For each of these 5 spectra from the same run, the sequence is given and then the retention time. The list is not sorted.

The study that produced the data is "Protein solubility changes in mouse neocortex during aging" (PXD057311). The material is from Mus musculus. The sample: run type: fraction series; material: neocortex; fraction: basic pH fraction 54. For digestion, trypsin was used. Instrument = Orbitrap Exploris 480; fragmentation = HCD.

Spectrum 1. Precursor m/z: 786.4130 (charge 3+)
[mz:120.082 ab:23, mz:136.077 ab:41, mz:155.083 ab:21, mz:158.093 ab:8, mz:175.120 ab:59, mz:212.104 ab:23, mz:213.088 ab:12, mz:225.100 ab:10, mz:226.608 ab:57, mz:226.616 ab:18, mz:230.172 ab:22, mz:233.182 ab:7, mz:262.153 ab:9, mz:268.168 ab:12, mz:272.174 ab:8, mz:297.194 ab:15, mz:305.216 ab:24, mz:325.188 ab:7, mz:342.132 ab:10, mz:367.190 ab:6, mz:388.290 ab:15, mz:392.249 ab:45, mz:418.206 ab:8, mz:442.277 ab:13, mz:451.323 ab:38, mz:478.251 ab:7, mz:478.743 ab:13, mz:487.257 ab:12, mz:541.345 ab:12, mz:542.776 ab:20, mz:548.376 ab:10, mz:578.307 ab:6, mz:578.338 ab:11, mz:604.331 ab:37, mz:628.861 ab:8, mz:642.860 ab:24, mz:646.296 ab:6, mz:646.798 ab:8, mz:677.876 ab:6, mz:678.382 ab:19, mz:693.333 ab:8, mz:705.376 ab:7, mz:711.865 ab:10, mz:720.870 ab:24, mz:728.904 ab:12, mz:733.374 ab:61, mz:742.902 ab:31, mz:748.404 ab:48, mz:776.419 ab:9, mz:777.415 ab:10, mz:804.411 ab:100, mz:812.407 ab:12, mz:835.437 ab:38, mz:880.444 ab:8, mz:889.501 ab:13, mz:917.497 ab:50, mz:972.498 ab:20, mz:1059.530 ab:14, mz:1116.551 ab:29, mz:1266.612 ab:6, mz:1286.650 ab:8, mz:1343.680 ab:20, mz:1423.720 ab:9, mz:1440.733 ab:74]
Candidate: [+304.2071]-SPDEALPGGLGSHSPYALER
How sure: almost certain
Interpreted peaks: 136.077 Y immonium, 155.083 internal PG, 158.093 y1-17, 175.120 y1, 212.104 internal PGG, 213.088 internal PD, 225.100 internal SH, 268.168 internal LPG, 305.216 tag ion, 325.188 internal LPGG, 342.132 internal PDE, 392.249 b1, 604.331 b3, 705.376 a4, 711.865 y14-18^2, 720.870 y14^2, 733.374 b4, 748.404 y6, 776.419 a5, 777.415 y15^2, 804.411 b5, 835.437 y7, 889.501 a6, 917.497 b6, 972.498 y8, 1059.530 y9, 1116.551 y10, 1286.650 y12, 1343.680 y13, 1423.720 y14-17, 1440.733 y14
tR = 88.3 min

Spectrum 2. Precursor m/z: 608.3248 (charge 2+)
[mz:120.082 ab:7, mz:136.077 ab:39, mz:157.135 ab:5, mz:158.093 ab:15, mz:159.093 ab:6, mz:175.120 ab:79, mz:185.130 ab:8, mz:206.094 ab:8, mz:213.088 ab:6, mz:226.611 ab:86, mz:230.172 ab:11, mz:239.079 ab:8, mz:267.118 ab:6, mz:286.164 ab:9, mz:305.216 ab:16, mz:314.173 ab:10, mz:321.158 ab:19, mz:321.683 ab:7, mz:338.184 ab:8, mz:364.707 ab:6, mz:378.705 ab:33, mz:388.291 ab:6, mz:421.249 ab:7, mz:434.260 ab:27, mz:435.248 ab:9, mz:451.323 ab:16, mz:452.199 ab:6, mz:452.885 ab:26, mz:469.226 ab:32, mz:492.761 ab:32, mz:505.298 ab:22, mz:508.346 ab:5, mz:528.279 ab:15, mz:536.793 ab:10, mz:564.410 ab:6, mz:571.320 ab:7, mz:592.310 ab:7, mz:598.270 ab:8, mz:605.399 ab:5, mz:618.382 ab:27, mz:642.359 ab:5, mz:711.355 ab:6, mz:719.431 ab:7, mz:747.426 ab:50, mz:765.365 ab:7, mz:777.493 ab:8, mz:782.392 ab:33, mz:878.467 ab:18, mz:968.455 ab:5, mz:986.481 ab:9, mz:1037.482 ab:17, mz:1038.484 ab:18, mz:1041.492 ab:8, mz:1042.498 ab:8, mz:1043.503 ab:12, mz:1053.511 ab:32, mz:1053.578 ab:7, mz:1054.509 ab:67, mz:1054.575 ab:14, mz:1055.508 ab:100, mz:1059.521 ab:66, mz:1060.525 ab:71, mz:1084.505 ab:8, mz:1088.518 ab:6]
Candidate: [+304.2071]-EALEMYR
How sure: almost certain
Interpreted peaks: 136.077 Y immonium, 158.093 y1-17, 175.120 y1, 305.216 tag ion, 314.173 internal ALE, 321.158 y2-17, 338.184 y2, 434.260 b1, 452.199 y3-17, 469.226 y3, 505.298 b2, 598.270 y4, 618.382 b3, 711.355 y5, 719.431 a4, 747.426 b4, 765.365 y6-17, 782.392 y6, 878.467 b5
tR = 59.8 min

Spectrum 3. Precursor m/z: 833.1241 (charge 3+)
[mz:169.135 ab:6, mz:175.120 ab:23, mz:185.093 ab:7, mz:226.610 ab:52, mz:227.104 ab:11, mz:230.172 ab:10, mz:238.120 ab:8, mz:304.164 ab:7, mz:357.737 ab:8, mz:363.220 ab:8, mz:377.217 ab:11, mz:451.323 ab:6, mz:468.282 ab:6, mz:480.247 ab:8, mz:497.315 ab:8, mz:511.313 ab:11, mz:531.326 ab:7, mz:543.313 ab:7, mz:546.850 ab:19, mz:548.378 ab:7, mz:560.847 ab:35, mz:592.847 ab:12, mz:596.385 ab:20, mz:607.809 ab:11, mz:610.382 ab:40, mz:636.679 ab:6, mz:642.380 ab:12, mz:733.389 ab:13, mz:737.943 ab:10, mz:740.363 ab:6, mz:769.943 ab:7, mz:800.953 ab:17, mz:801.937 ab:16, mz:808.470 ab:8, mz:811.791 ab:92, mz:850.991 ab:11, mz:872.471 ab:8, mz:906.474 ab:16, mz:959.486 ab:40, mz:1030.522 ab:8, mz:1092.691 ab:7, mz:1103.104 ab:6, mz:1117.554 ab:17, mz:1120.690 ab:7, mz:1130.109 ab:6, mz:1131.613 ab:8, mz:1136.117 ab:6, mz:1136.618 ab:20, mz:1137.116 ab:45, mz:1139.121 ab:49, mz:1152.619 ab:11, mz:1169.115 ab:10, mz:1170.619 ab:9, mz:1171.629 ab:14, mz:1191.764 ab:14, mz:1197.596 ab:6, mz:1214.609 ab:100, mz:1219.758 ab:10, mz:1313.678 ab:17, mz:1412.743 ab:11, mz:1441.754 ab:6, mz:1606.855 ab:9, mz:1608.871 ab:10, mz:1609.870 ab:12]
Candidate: [+304.2071]-SRPPM[+15.9949]PVVVPSAPEVQETTR
How sure: almost certain
Interpreted peaks: 175.120 y1, 363.220 b4-17^2, 377.217 y3, 480.247 y8^2, 531.326 b2-17, 543.313 b7^2, 592.847 b8^2, 607.809 y11^2, 642.380 b9^2, 733.389 y6, 769.943 b12^2, 811.791 prec-64^3, 872.471 b5-17, 959.486 y8, 1030.522 y9, 1117.554 y10, 1120.690 b8-64, 1214.609 y11, 1219.758 b9-64, 1313.678 y12, 1412.743 y13, 1608.871 y15, 1609.870 y15+i
tR = 72.0 min

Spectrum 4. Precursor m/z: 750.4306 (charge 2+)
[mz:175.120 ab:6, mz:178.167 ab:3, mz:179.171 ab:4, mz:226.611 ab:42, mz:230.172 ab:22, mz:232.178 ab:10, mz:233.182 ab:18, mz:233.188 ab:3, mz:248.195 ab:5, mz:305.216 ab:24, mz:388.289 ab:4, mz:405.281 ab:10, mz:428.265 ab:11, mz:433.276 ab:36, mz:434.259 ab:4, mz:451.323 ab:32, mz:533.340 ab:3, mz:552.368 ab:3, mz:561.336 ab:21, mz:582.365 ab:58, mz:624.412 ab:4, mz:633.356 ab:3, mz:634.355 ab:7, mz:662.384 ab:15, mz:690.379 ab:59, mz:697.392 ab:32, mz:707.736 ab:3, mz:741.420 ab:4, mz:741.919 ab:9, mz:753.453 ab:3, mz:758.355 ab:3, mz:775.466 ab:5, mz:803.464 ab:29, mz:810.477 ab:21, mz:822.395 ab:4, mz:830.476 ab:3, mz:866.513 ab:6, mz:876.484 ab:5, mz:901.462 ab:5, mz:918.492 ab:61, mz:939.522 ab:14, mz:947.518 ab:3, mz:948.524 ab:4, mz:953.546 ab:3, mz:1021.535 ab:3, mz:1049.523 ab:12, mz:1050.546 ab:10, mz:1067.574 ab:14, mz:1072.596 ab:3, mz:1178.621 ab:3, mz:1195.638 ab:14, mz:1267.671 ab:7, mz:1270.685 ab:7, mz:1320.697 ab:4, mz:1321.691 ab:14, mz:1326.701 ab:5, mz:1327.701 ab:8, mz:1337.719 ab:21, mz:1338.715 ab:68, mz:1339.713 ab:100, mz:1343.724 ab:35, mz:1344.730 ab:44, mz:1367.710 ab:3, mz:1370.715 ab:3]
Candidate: [+304.2071]-QQEIDMK[+304.2071]
How sure: almost certain
Interpreted peaks: 305.216 tag ion, 405.281 a1, 433.276 b1, 451.323 y1, 533.340 a2, 561.336 b2, 582.365 y2, 662.384 a3, 690.379 b3, 697.392 y3, 741.420 prec-18^2, 741.919 prec-17^2, 775.466 a4, 803.464 b4, 810.477 y4, 901.462 b5-17, 918.492 b5, 939.522 y5, 1050.546 y6-17, 1067.574 y6
tR = 54.3 min

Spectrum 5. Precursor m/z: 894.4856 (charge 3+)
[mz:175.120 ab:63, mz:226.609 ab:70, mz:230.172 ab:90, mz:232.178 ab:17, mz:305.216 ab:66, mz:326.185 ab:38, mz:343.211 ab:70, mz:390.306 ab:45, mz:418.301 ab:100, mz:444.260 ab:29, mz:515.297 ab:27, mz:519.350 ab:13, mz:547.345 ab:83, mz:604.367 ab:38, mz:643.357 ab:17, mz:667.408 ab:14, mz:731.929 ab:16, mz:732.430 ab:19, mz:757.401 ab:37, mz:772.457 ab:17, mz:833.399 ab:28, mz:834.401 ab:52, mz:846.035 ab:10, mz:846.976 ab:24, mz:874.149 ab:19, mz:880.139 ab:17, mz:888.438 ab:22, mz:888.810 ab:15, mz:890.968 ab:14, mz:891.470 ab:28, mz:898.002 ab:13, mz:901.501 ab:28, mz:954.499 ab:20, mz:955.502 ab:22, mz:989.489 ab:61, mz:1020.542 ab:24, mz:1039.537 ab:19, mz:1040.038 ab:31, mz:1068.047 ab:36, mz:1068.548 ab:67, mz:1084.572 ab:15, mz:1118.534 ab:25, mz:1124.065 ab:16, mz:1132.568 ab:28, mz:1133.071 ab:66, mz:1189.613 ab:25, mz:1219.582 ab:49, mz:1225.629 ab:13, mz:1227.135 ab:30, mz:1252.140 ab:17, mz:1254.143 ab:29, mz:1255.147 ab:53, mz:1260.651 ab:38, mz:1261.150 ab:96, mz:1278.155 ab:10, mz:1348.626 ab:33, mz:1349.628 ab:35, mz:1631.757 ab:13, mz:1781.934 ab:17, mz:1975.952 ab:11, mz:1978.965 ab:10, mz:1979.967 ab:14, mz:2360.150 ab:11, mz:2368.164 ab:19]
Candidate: [+304.2071]-IEGPAEK[+304.2071]ETETMNQATPAR
How sure: highly likely
Interpreted peaks: 175.120 y1, 305.216 tag ion, 326.185 y3-17, 343.211 y3, 390.306 a1, 418.301 b1, 444.260 y4, 515.297 y5, 519.350 a2, 547.345 b2, 604.367 b3, 643.357 y6, 667.408 b7^2, 731.929 b8^2, 732.430 b8^2+i, 757.401 y7, 772.457 b5, 846.976 b10^2, 888.438 y8, 888.810 prec-17^3, 890.968 y13^2, 891.470 y13^2+i, 901.501 b6, 954.499 b12-17^2, 989.489 y9, 1039.537 y16^2, 1040.038 y16^2+i, 1068.047 y17^2, 1068.548 y17^2+i, 1118.534 y10, 1124.065 y18-17^2, 1132.568 y18^2, 1133.071 y18^2+i, 1219.582 y11, 1348.626 y12, 1349.628 y12+i
tR = 70.3 min